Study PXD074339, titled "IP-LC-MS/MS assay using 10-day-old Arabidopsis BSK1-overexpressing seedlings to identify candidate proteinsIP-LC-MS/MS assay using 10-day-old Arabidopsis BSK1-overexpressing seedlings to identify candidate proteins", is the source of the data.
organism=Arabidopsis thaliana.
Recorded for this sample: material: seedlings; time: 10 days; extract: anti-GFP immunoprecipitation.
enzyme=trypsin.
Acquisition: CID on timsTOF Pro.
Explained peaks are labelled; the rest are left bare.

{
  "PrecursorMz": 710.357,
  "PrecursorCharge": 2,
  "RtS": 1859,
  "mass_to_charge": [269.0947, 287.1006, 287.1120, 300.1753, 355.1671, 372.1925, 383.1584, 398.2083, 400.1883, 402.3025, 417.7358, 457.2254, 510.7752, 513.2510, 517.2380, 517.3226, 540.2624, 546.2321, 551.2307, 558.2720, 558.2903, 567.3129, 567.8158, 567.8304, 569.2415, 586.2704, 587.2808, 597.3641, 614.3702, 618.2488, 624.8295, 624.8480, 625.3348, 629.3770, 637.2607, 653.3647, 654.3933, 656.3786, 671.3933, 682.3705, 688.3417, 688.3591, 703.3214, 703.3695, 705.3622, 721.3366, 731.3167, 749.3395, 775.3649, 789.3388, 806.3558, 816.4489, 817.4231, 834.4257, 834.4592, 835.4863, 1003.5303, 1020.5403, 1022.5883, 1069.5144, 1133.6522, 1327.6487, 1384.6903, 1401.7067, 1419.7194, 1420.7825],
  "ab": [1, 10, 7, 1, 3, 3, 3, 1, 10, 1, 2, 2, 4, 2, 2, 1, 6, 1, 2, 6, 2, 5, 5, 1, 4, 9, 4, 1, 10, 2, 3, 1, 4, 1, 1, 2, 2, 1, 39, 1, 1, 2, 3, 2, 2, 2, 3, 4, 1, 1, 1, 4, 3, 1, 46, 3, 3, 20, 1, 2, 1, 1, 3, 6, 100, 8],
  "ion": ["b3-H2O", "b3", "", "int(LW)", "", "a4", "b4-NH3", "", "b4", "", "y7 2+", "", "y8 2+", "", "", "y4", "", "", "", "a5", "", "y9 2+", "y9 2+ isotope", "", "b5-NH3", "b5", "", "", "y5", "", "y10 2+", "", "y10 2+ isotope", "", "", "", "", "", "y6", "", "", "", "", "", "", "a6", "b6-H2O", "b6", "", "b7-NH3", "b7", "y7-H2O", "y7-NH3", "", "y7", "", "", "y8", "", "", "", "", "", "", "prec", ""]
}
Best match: GNDLWYGPDRVK
Confidence in the match: very high
PTMs: none; Formula: C64H94N18O19; Theoretical neutral mass: 1418.6943 Da; Bonds covered: 7 of 11; Source protein: Chlorophyll a-b binding protein 3, chloroplastic (LHCB3, Q9S7M0); Protein positions: 43-54; Protein's organism: Arabidopsis thaliana; Observed mass: 1418.699 Da